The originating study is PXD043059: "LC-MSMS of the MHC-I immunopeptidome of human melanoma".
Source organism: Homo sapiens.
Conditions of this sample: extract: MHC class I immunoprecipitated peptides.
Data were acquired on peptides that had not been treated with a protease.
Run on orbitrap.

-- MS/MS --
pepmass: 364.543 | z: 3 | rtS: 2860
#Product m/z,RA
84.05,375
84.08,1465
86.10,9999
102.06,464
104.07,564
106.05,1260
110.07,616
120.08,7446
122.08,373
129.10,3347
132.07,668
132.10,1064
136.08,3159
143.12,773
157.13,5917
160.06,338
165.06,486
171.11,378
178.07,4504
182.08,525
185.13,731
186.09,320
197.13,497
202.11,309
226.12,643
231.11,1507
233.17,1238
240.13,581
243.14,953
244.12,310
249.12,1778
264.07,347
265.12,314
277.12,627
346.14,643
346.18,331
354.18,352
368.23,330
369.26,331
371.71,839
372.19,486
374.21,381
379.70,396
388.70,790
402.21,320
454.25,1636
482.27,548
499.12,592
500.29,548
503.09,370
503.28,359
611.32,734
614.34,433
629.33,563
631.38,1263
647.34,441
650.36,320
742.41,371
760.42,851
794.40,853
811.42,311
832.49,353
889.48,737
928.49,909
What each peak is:
- 84.05: Imm-E-H2O
- 84.08: Imm-K-NH3
- 86.10: Imm-L/I
- 102.06: Imm-E
- 120.08: Imm-F
- 132.10: y1
- 157.13: a2
- 185.13: b2
- 243.14: y4-H2O²⁺
- 249.12: internal-FE-CO
- 277.12: internal-FE
- 354.18: internal-EKN-H2O
- 371.71: y6-H2O²⁺
- 372.19: internal-EKN
- 454.25: y7²⁺
- 500.29: internal-EKNK
- 503.28: y4
- 631.38: y5
- 742.41: y6-H2O
- 760.42: y6
- 889.48: y7-H2O
Best match: ALFEKNKEL
Certainty: firm, 99%
Chemical formula: C50H82N12O15
Monoisotopic mass: 1090.6023 Da
Backbone bonds with an ion: 5 of 8
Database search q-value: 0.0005
Protein: Coiled-coil domain-containing protein 102A (CCDC102A, Q96A19)
Position in protein: 410-418
Measured neutral mass: 1090.607 Da
Order not shown by the fragments: A1-L2, N6-E8